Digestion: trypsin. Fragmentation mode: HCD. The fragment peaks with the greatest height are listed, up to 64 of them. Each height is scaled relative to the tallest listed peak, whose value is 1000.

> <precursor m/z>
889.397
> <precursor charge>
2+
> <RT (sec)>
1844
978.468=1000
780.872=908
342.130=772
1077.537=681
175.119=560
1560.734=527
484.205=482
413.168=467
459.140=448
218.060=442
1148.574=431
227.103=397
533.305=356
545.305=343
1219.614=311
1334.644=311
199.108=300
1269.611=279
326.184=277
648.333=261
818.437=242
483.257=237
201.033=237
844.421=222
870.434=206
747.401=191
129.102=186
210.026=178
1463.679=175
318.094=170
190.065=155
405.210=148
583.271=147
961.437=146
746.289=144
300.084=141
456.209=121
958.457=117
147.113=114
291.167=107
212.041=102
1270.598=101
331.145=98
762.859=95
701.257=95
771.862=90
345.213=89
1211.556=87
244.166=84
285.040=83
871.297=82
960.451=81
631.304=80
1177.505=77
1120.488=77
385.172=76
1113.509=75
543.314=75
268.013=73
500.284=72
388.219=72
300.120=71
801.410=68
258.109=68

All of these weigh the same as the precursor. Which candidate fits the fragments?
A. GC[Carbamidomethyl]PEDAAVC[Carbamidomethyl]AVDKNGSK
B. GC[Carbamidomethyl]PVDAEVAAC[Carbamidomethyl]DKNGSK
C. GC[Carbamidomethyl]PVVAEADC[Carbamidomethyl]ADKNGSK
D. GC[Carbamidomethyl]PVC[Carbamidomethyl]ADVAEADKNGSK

A
Matching b and y ions: 17 for A, 9 for B, 9 for C and 9 for D.

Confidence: confident
Assignments: 129.102 = y1-H2O | 147.113 = y1 | 190.065 = a2 | 199.108 = internal-PE-CO | 218.060 = b2 | 227.103 = internal-PE | 258.109 = internal-DAA | 291.167 = y3 | 331.145 = internal-AVC[Carbamidomethyl] | 342.130 = internal-PED | 405.210 = y4 | 413.168 = internal-PEDA | 484.205 = internal-PEDAA | 533.305 = y5 | 583.271 = internal-PEDAAV | 631.304 = y6-NH3 | 648.333 = y6 | 701.257 = b7 | 747.401 = y7 | 771.862 = y15-H2O++ | 780.872 = y15++ | 801.410 = y8-NH3 | 818.437 = y8 | 960.451 = y9-H2O | 961.437 = y9-NH3 | 978.468 = y9 | 1077.537 = y10 | 1148.574 = y11 | 1219.614 = y12 | 1334.644 = y13 | 1463.679 = y14 | 1560.734 = y15